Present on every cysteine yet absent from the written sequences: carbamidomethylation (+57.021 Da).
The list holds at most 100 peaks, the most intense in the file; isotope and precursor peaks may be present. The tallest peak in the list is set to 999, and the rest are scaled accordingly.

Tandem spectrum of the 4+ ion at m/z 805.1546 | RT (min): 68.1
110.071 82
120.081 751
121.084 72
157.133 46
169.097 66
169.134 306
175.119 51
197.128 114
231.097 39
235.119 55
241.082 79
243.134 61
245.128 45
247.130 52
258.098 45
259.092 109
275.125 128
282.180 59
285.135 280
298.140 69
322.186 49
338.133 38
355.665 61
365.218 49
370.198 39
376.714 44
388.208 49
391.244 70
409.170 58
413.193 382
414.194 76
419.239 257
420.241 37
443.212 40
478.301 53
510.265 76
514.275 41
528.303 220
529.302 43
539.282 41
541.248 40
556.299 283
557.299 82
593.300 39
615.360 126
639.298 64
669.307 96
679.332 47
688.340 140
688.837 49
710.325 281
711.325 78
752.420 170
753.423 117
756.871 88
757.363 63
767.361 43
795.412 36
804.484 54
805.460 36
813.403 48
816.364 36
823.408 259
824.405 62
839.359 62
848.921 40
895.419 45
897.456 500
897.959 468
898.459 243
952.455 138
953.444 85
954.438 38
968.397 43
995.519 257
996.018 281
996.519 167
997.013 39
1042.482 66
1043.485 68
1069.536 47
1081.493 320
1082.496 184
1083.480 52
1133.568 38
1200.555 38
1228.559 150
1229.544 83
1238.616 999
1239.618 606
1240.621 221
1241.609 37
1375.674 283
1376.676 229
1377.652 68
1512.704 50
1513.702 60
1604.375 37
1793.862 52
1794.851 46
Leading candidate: FHQPEAIEEFPVPALHHPVFQQESFTR
Confidence: secure
Chemical formula: C150H213N39O41 | Calculated mass: 3216.5781 Da | Precursor error: +3.5 ppm | Intensity explained: 85% | Cleavages seen: 19 of 26 | Protein: Methylated-DNA--protein-cysteine methyltransferase (MGMT, P16455) | Residues: 70-96 | Precursor neutral mass: 3216.589 Da | Residues the ladder does not order: F1-H2, P4-E5, P11-V12, P18-V19, Q22-E23, S24-T26
Peaks accounted for: 110.071 is imm. H; 120.081 is imm. F; 121.084 is imm. F 13C; 169.097 is internal-PA; 169.134 is internal-PV-28; 175.119 is y1; 197.128 is internal-PV; 231.097 is internal-EE-28; 235.119 is internal-HP; 241.082 is internal-EE-18; 243.134 is internal-IE; 245.128 is internal-FP; 247.130 is internal-HH-28; 259.092 is internal-EE; 275.125 is internal-HH; 282.180 is internal-PAL; 285.135 is b2; 298.140 is internal-PEA; 322.186 is internal-ALH; 355.665 is b6(2+); 365.218 is internal-PVPA; 388.208 is internal-LHH; 413.193 is b3; 414.194 is b3 13C; 419.239 is internal-PALH; 420.241 is internal-PALH 13C; 443.212 is internal-EAIE; 478.301 is internal-PVPAL; 510.265 is y4; 541.248 is b9(2+); 556.299 is internal-PALHH; 557.299 is internal-PALHH 13C; 615.360 is internal-PVPALH; 639.298 is b5; 669.307 is internal-PEAIEE; 679.332 is y11-18(2+); 688.340 is y11(2+); 688.837 is y11(2+) 13C; 710.325 is b6; 711.325 is b6 13C; 756.871 is y12(2+); 767.361 is y6; 795.412 is a7; 813.403 is y13(2+); 823.408 is b7; 824.405 is b7 13C; 848.921 is y14(2+); 895.419 is y7; 897.456 is y15(2+); 897.959 is y15(2+) 13C; 898.459 is y15(2+) 13C2; 952.455 is b8; 995.519 is y17(2+); 996.018 is y17(2+) 13C; 996.519 is y17(2+) 13C2; 997.013 is y17(2+) 13C3; 1042.482 is y8; 1043.485 is y8 13C; 1081.493 is b9; 1082.496 is b9 13C; 1133.568 is y19(2+); 1228.559 is b10; 1238.616 is y10; 1239.618 is y10 13C; 1240.621 is y10 13C2; 1375.674 is y11; 1376.676 is y11 13C; 1513.702 is b26-17(2+)

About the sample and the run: The sample was prepared from Homo sapiens. Conditions of this sample: clinical group: histologically normal; time: adult; material: B cells; extract: basic reversed-phase peptide fractionation; method: basic reversed-phase fractionation, LTQ Orbitrap Elite; fraction: 01. Note that fragmentation was by HCD.